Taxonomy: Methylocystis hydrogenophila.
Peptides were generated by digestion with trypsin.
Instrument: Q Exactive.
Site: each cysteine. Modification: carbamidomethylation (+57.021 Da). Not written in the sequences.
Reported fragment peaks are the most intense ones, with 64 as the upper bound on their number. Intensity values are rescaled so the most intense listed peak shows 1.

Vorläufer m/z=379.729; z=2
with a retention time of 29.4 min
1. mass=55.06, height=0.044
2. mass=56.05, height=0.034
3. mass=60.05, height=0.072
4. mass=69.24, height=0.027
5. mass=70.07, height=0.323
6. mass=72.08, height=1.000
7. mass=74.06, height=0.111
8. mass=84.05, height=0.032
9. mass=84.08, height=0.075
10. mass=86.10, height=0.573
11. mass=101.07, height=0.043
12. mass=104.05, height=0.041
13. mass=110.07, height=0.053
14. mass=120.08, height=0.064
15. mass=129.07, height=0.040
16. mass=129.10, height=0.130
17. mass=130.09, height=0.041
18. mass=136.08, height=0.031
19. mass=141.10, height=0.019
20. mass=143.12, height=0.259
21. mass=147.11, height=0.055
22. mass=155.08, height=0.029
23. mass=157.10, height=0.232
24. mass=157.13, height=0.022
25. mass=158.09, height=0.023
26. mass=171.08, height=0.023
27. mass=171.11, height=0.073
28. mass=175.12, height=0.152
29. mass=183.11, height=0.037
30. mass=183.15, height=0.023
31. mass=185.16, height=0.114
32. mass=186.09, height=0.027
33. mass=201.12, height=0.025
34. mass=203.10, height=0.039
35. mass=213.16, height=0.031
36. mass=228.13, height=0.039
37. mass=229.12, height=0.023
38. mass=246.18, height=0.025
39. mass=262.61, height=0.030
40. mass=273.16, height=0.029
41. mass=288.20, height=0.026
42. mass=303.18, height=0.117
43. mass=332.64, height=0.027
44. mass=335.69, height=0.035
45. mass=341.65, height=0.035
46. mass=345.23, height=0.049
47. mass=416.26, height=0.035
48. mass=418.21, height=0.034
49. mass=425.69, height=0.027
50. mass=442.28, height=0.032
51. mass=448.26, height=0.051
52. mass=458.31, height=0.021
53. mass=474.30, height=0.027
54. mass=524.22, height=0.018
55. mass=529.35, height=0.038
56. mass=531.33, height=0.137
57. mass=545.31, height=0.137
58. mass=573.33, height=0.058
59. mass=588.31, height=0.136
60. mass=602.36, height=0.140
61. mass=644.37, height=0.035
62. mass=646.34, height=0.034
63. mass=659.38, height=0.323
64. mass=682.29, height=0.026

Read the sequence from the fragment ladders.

Converting the precursor at m/z 379.729 (2+) to neutral mass gives 757.443 Da.

y ions read from the C-terminal end; the starting point is water plus a proton (19.018):
y1 175.12: +156.10 = R
y2 288.20: +113.08 = L/I
y4 474.30: +186.10 = possibly S + V (order not shown)
y5 531.33: +57.03 = G
y6 602.36: +71.03 = A
y7 659.38: +57.02 = G
MH+ - last y ion: 99.07 = V

b series, read from the N-terminus, beginning at a proton (1.007):
b? 157.10: +156.09 = possibly R, or G + V (order not shown)
b? 228.13: +71.03 = A

These steps get as far as VGAG<gap 186.10>LR, leaving the gaps open. Mass does not tell L from I, so L stands for either.

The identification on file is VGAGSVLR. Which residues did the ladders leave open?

The gap of 186.10 is SV, calculated 186.100.
Calculated mass 757.445 Da; observed 757.443 Da.

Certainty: 0.99
Fragment assignments:
175.12: y1
288.20: y2
474.30: y4
531.33: y5
602.36: y6
659.38: y7
157.10: b2
228.13: b3
158.09: y1-NH3
129.10: a2
101.07: int. GA-CO
129.07: int. GA
185.16: int. VL-CO
186.09: int. GAG
213.16: int. VL
60.05: imm. S
72.08: imm. V
86.10: imm. L/I